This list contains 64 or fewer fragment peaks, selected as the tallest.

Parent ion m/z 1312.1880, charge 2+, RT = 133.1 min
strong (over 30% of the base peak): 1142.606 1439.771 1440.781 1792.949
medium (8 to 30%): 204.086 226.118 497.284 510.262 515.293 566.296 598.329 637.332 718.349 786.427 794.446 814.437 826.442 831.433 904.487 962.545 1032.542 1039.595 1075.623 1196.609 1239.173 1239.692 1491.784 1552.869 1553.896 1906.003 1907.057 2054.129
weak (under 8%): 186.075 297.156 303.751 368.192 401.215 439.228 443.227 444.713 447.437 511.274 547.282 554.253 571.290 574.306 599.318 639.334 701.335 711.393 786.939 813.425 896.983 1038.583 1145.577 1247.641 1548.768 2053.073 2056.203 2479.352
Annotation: 497.284 y4; 598.329 y5 +T; 794.446 y7 +PV; 962.545 y9 +PA; 1075.623 y10 +L; 1491.784 y14; 1792.949 y17 +PGF; 896.983 y17^2+; 1906.003 y18 +L; 2053.073 y19 +F; 443.227 b5; 571.290 b6 +Q; 718.349 b7 +F; 831.433 b8 +L; 1548.768 b15; 554.253 b6-17; 701.335 b7-17; 813.425 b8-18
Matches:
1. TGVNAQFLPGFLMGDLPAPVTPQPR - high, 90%
Modifications: none
Matched intensity: 38%
Bond coverage: 10 of 24
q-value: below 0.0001
Precursor neutral mass: 2622.361 Da
Residues whose order the peaks leave open: T1-A5, P9-F11, L12-D15, P17-A18, P19-V20, P22-R25

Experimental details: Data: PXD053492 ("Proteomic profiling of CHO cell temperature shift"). The material is from Cricetulus griseus. The sample: strain: CHO-K1 (monoclonal antibody producing); material: cells; medium: SFM-II; treatment: 37 °C (no shift). Peptides were generated by digestion with trypsin. Mass spectrometer Orbitrap Eclipse, fragmentation HCD.